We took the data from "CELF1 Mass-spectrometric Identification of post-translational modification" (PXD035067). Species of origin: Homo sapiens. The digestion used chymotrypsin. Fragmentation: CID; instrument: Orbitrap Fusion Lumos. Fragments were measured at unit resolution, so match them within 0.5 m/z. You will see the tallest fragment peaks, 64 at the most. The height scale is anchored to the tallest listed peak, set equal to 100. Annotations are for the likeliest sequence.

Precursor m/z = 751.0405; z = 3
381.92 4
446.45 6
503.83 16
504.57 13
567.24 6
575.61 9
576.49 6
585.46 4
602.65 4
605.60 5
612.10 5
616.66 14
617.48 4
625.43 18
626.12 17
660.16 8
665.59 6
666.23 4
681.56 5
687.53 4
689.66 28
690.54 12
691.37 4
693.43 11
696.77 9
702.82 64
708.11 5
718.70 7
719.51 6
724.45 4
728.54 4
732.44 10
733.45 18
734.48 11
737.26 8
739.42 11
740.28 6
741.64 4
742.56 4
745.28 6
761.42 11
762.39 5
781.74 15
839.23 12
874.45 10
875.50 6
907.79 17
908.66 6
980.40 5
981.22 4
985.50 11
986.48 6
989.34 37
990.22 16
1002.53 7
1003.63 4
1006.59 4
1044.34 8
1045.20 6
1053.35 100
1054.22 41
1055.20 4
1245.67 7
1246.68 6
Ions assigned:
b18++ 1053.35
b18+++ 702.82
b17++ 989.34
b12++ 689.66
b11++ 625.43
b16++ 907.79
b8++ 503.83
b14++ 781.74
b11-H2O++ 616.66
b15++ 839.23
y6+ 761.42
y8-NH3+ 985.50
y7+ 874.45
y4+ or b10++ 575.61
b18-H2O++ 1044.34
y11+ 1245.67
y8+ 1002.53
y7+ iso1 875.50
y11+ iso1 1246.68
y8-NH3+ iso1 986.48
b7++ 446.45
y6+ iso1 762.39
y8+ iso1 1003.63
b8+ 1006.59
Likeliest peptide: KIRHNIEDGSVQLADHYQQ
Estimated confidence: 0.99
Precursor error: -6.4 ppm
Cleavages seen: 10 of 18
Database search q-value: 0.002
Protein: Green fluorescent protein (GFP, P42212)
Protein positions: 166-184
Protein's organism: Aequorea victoria
Observed mass: 2250.100 Da
Termini: one end was not made by the enzyme